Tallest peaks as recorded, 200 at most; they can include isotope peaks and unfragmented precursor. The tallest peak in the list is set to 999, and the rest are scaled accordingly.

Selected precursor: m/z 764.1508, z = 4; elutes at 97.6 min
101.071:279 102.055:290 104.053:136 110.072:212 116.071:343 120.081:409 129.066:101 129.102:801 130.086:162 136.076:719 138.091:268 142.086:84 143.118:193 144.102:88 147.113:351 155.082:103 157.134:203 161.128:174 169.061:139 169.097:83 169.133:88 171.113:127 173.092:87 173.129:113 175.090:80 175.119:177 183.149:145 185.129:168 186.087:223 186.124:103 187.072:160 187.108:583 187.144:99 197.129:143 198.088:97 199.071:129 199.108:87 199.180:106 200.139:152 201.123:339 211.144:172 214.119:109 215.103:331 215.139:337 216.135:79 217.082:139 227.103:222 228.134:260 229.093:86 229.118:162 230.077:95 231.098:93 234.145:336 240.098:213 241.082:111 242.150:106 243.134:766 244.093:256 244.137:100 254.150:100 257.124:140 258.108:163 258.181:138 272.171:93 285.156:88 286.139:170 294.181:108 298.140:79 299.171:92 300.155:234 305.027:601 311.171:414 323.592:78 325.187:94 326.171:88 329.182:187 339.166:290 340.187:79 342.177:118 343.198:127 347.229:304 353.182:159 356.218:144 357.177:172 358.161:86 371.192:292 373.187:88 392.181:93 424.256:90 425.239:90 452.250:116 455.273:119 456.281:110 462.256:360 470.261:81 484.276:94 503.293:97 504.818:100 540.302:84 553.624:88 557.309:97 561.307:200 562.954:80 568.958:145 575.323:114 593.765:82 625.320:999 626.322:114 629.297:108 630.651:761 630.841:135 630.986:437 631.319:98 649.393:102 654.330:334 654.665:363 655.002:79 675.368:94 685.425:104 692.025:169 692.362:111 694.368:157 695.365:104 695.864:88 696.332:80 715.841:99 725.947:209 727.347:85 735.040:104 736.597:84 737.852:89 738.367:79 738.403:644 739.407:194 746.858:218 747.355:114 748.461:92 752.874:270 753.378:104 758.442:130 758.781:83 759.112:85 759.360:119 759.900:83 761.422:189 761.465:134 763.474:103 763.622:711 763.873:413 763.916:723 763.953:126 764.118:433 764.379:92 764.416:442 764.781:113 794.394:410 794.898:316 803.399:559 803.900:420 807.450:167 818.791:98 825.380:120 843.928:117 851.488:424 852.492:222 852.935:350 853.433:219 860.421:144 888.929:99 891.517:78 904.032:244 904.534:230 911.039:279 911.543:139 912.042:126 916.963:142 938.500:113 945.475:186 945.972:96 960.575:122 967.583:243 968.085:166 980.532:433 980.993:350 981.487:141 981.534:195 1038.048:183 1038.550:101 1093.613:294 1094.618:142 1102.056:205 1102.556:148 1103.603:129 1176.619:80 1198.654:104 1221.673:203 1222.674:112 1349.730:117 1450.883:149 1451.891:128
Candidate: IPGFAAIHPLQDEDTVQGALELLYDLSK
Probability: 0.99
Chemical formula: C139H217N33O44
Theoretical neutral mass: 3052.5757 Da
Error: -0.5 ppm
Bonds covered: 18 of 27
Protein match: Probable glycine dehydrogenase (decarboxylating) subunit 2 (gcvPB, P54377)
Protein positions: 95-122
Protein's organism: Bacillus subtilis
Residues whose order the peaks leave open: I1-P2, G3-A6, I7-H8, P9-D12, E13-D14
Fragment assignments: y(1) +K at 147.113, y(2) +S at 234.145, y(3) +L at 347.229, y(4) +D at 462.256, y(5) +Y at 625.320, y(6) +L at 738.403, y(7) +L at 851.488, y(8) +E at 980.532, y(9) +L at 1093.613, y(11) +GA at 1221.673, y(12) +Q at 1349.730, y(12)++ at 675.368, b(2) +IP at 211.144, b(6) at 557.309, b(8) +IH at 807.450, b(12)++ at 630.841, b(14)++ +ED at 752.874, b(15)++ +T at 803.399, b(16)++ +V at 852.935, b(17)++ +Q at 916.963, b(18)++ +G at 945.475, b(19)++ +A at 980.993, b(21)++ +LE at 1102.056, y(1)-H2O at 129.102, y(1)-NH3 at 130.086, y(2)-H2O at 216.135, b(15)-H2O++ at 794.394, b(16)-H2O++ at 843.928, a(2) at 183.149, precursor-NH3++++ at 759.900, internal-GAL at 242.150, internal-QGA at 257.124, internal-VQG at 285.156, internal-TVQ-H2O at 311.171, internal-TVQ at 329.182, internal-LEL at 356.218, internal-LQD at 357.177, internal-GALE at 371.192, internal-PGFA at 373.187, internal-LYD at 392.181, imm. Q at 101.071, imm. E at 102.055, imm. H at 110.072, imm. F at 120.081, imm. Y at 136.076, y(5) isotope at 626.322, y(6) isotope at 739.407, b(14)++ isotope at 753.378, b(15)-H2O++ isotope at 794.898, b(15)++ isotope at 803.900, y(7) isotope at 852.492, b(16)++ isotope at 853.433, b(18)++ isotope at 945.972, b(19)++ isotope at 981.487, y(8) isotope at 981.534, y(9) isotope at 1094.618, b(21)++ isotope at 1102.556, y(11) isotope at 1222.674

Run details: Species: Bacillus subtilis subsp. subtilis str. 168. Recorded for this sample: strain: 168; material: cell debris (insoluble fraction); treatment: in-cell crosslinking with DSSO; fraction: SCX 3, SEC 6. For digestion, trypsin was used. Acquisition was done on Q Exactive HF.